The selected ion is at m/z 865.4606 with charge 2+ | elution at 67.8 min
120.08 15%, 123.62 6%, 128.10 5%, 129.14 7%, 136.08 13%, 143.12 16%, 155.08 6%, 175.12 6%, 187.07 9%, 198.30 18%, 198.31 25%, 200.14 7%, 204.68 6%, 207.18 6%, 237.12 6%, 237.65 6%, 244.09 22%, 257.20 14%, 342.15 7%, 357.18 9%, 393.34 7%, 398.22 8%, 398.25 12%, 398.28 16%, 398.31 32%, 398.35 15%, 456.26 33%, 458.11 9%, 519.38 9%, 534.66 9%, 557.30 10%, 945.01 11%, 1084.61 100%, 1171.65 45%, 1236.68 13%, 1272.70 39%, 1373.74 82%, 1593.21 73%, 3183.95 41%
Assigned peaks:
120.08	Imm-F
155.08	internal-PG
175.12	y1
187.07	b2
244.09	b3
357.18	b4
456.26	y4
557.30	y5
1084.61	y10
1171.65	y11
1272.70	y12
1373.74	y13
Top candidate: DAGITTSPGLLFTPPSR (high, 99%)
Mass error: +1.2 ppm
Protein match: Putative peptide chain release factor (G4VBH6)
Protein positions: 291-307
Species: Schistosoma mansoni
Precursor neutral mass: 1728.907 Da

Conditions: Source organism: Schistosoma mansoni. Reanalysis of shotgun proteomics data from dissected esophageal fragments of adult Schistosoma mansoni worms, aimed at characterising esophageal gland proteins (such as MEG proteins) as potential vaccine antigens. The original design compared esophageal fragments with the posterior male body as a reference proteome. Digest: trypsin. Instrument of acquisition: Q Exactive HF.